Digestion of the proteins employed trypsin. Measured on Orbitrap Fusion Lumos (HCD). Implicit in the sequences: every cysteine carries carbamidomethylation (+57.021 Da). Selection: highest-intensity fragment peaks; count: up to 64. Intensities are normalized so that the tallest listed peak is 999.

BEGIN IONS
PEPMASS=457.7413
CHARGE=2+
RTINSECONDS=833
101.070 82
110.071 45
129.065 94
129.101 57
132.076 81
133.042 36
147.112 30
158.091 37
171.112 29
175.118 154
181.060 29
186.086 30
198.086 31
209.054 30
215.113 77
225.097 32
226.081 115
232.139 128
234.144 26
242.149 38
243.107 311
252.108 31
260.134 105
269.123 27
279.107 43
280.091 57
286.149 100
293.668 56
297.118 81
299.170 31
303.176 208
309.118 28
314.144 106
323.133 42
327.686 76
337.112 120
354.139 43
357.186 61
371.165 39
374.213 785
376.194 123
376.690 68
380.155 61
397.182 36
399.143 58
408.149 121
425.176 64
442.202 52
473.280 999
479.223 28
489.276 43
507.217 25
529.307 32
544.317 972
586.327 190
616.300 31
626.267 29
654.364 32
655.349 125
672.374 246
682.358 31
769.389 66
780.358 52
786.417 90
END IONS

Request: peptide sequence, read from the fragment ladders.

The precursor at m/z 457.7413 with charge 2+ has a neutral mass of 913.468 Da.

y series from the C-terminal end, starting value H2O + H+ (19.018):
y1 175.118: +156.100 = R
y2 232.139: +57.021 = G
y3 303.176: +71.037 = A
y4 374.213: +71.037 = A
y5 473.280: +99.067 = V
y6 544.317: +71.037 = A
y7 672.374: +128.057 = Q
y8 786.417: +114.043 = N
The gap from the last y ion to the whole peptide (MH+) is 128.06, which corresponds to a gap that could be Q, or A + G

b series, read from the N-terminus, beginning at a proton (1.007):
b ion 129.065: +128.058 = a gap that could be Q, or A + G
b ion 243.107: +114.042 = N
b ion 371.165: +128.058 = Q
b ion 442.202: +71.037 = A

The steps fix (128.058 Da)NQAVAAGR, where a mass stands for residues that they leave open.

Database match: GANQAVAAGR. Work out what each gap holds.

- GA: calculated 128.059, observed 128.058
Calculated mass 913.473 Da; observed 913.468 Da.

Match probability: 0.99
Marked peaks: 175.118 y1 | 232.139 y2 | 303.176 y3 | 374.213 y4 | 473.280 y5 | 544.317 y6 | 672.374 y7 | 786.417 y8 | 129.065 b2 | 243.107 b3 | 371.165 b4 | 442.202 b5 | 158.091 y1-NH3 | 286.149 y3-NH3 | 357.186 y4-NH3 | 655.349 y7-NH3 | 769.389 y8-NH3 | 225.097 b3-H2O | 226.081 b3-NH3 | 354.139 b4-NH3 | 425.176 b5-NH3 | 101.070 a2 | 215.113 a3 | 171.112 int AV | 186.086 int AN | 242.149 int AVA | 299.170 int QAV | 314.144 int ANQ